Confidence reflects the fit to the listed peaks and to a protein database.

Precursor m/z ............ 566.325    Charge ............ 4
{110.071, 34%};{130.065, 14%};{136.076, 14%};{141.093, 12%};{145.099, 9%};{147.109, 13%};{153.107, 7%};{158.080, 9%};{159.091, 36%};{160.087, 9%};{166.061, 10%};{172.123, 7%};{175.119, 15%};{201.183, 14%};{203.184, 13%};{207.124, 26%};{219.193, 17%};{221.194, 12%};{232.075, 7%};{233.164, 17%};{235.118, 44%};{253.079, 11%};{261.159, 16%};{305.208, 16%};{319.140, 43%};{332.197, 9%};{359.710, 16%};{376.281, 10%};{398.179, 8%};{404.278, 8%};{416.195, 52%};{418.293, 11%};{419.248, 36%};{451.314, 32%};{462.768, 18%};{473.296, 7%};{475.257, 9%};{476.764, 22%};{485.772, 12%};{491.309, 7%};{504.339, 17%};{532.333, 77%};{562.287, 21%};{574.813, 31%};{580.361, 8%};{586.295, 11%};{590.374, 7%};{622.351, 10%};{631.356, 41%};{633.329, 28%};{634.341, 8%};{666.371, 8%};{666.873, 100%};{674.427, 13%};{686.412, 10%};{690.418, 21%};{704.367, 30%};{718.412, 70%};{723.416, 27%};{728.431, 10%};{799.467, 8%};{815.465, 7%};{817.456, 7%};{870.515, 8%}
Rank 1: RK(+304.21)EEEATLALLAASTAQR, high
Elemental formula: C89[13C]7H168N29[15N]O32 | Calculated mass: 2261.2646 Da | Explained intensity: 25% | Cleavages seen: 9 of 17 | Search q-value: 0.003 | Protein match: Putative moesin/ezrin/radixin-like 1-like (C7M84_007866, A0A3R7ST05) | Protein's organism: Penaeus vannamei | Order not shown by the fragments: R1-T7, T15-Q17
Annotated peaks: b9++ at 666.873; b8++ at 631.356; b7++ at 574.813; y7 at 704.367; y6 at 633.329; b10++ at 723.416; y5 at 562.287; y1 at 175.119; b8-H2O++ at 622.351; y4 at 475.257; y8 at 817.456

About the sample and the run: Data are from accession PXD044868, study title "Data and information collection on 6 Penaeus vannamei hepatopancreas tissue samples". The sample was prepared from Penaeus vannamei. Protease used: trypsin. Instrument used: Q Exactive HF.